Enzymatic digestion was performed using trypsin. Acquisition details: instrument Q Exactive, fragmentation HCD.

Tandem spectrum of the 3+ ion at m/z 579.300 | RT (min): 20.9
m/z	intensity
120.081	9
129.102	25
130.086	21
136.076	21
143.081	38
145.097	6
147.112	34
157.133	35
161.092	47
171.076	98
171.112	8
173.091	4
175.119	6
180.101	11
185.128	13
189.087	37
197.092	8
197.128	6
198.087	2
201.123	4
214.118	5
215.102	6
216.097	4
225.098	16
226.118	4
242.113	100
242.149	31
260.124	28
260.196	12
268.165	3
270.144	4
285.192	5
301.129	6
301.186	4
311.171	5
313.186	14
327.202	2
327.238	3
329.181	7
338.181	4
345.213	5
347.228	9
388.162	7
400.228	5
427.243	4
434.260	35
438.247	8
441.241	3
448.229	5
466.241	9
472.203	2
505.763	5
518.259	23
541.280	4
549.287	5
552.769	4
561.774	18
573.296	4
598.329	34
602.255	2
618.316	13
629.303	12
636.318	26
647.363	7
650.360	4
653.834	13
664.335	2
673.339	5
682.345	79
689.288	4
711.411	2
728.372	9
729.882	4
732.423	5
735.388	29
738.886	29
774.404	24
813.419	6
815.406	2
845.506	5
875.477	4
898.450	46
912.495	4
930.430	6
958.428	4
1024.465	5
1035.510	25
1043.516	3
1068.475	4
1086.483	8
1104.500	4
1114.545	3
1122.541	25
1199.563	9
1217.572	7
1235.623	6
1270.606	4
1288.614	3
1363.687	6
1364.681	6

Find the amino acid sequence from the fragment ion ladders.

The precursor is at m/z 579.300, its charge is 3+, and its neutral mass is 1734.878 Da.

From a start of water plus a proton (19.018), the y ions read from the C-terminal end:
y1 147.112: +128.094 = K
y2 260.196: +113.084 = L/I
y3 347.228: +87.032 = S
y4 434.260: +87.032 = S
y5 549.287: +115.027 = D
y6 636.318: +87.031 = S
y7 735.388: +99.070 = V
y8 898.450: +163.062 = Y
y9 1035.510: +137.060 = H
y10 1122.541: +87.031 = S
y11 1235.623: +113.082 = L/I
y ion 1363.687: +128.064 = a mass that would fit Q, or A + G
From the last y ion to the intact peptide (MH+): 372.20 = a gap, not read here

Start at 1.007 (a proton) and follow the b series from the N-terminus:
b2 189.087: +188.080 = a mass that would fit G + M, or S + T
b3 260.124: +71.037 = A

Joining the ladders at b 260.124 and y 1363.687: 113.08 = L/I

Reading, N- to C-terminus: [gap 188.080]AL[gap 128.064]LSHYVSDSSLK (unresolved stretches are given as masses). Each L may be isoleucine.

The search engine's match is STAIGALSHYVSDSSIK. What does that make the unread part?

188.080 = ST (calculated 188.080)
128.064 = GA (calculated 128.059)
Its calculated mass is 1734.879 Da, and the precursor gives 1734.878.

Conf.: confident, 99%
Peak labels: 129.102 -> y1-18, 130.086 -> y1-17, 136.076 -> Imm-Y, 145.097 -> internal TA-28, 147.112 -> y1, 157.133 -> internal AI-28, 161.092 -> a2, 171.076 -> b2-18, 171.112 -> internal IG, 173.091 -> internal TA, 185.128 -> internal AI, 189.087 -> b2, 201.123 -> internal LS, 225.098 -> internal SH, 242.113 -> b3-18, 242.149 -> internal AIG, 260.124 -> b3, 260.196 -> y2, 301.129 -> internal HY, 313.186 -> internal AIGA, 329.181 -> internal GALS, 338.181 -> internal LSH, 347.228 -> y3, 388.162 -> internal SHY, 434.260 -> y4, 518.259 -> y9(2+), 549.287 -> y5, 552.769 -> y10-18(2+), 561.774 -> y10(2+), 573.296 -> parent-18(3+), 618.316 -> y11(2+), 636.318 -> y6, 653.834 -> y12(2+), 673.339 -> y13-18(2+), 682.345 -> y13(2+), 729.882 -> y14-18(2+), 735.388 -> y7, 738.886 -> y14(2+), 774.404 -> y15(2+), 898.450 -> y8, 1035.510 -> y9, 1122.541 -> y10, 1235.623 -> y11, 1363.687 -> y13, 1364.681 -> y13 iso1